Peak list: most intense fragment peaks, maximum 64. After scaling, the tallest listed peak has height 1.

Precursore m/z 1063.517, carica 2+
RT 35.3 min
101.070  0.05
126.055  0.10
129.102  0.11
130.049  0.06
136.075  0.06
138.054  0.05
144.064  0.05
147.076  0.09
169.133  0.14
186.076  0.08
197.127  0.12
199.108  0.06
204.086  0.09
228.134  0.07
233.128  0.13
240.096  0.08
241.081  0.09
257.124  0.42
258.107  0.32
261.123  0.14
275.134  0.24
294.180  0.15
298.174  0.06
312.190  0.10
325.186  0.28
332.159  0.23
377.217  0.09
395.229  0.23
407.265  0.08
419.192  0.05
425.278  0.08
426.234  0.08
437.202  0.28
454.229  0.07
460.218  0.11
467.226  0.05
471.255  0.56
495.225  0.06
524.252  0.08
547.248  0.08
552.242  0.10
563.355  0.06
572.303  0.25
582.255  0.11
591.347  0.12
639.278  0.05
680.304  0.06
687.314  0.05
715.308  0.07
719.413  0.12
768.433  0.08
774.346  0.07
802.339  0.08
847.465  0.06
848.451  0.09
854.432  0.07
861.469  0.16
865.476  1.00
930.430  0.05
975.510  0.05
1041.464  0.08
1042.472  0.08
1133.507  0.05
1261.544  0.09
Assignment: GYPYAYSPYAQPPVTPVQQ
Reliability: 0.99
Next best: none in contention
Mods: none | Formula: C101H140N22O29 | Theoretical neutral mass: 2125.0157 Da | Explained intensity: 72% | Bond coverage: 8 of 18 | Organism: Diaphorina citri | Observed mass: 2125.019 Da
Assigned peaks: 865.476 (y8) | 471.255 (y4) | 257.124 (y2-H2O) | 258.107 (y2-NH3) | 325.186 (internal PVQ) | 572.303 (y5) | 275.134 (y2) | 332.159 (internal PYA) | 395.229 (internal PPVT) | 294.180 (internal PPV) | 169.133 (internal PV-CO) | 261.123 (internal YP) | 233.128 (internal YP-CO) | 197.127 (internal PV) | 591.347 (internal PPVTPV) | 460.218 (internal PYAQ) | 582.255 (internal PYAYS) | 552.242 (b5) | 147.076 (y1) | 848.451 (y8-NH3) | 1261.544 (b11) | 802.339 (b7) | 524.252 (a5) | 426.234 (internal TPVQ) | 715.308 (b6) | 774.346 (a7) | 454.229 (y4-NH3) | 228.134 (internal VQ) | 199.108 (internal TP) | 847.465 (y8-H2O) | 136.075 (Imm-Y) | 495.225 (internal YPYA) | 130.049 (y1-NH3) | 298.174 (internal PVT) | 419.192 (internal AYSP) | 101.070 (Imm-Q) | 687.314 (a6)

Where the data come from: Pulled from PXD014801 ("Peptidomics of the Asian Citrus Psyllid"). The material is from Diaphorina citri. Digestion: none; peptides measured without protease treatment. Mass spectrometer: Orbitrap Fusion Lumos.